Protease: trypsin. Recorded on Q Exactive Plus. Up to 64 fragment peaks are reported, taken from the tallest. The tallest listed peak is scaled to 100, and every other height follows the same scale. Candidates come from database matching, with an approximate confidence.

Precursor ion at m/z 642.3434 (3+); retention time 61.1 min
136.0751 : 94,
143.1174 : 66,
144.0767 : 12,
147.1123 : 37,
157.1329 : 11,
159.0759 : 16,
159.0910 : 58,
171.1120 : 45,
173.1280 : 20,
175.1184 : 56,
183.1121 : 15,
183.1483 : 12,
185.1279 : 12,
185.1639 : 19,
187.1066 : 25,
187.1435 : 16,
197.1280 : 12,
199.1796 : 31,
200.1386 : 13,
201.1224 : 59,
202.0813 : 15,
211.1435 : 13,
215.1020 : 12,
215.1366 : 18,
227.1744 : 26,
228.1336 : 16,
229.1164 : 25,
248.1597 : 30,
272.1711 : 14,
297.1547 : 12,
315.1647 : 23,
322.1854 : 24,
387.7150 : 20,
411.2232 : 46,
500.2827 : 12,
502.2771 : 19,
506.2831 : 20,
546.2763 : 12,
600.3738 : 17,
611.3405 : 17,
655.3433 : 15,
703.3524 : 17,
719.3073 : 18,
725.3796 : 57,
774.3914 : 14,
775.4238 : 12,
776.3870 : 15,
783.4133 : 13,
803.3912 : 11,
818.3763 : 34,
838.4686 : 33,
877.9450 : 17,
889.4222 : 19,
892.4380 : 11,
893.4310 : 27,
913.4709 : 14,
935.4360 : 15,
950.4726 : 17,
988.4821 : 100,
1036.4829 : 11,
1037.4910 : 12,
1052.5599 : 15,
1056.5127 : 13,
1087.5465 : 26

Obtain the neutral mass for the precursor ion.
1924.008 Da; that is (m/z − 1.00728) times 3.

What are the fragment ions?
147.1123  y(1)
248.1597  y(2)
411.2232  y(3)
611.3405  y(5)
725.3796  y(6)
838.4686  y(7)
1052.5599  y(9)
877.9450  y(15)²⁺
913.4709  y(16)²⁺
171.1120  b(2)
655.3433  b(6)
988.4821  b(9)
1087.5465  b(10)
143.1174  a(2)
297.1547  int INS-H2O
315.1647  int INS
136.0751  imm(Y)

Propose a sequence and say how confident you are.
VAVDRNFADVINSIYTK [high, 99%]

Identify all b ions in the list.
b2, b6, b9 and b10.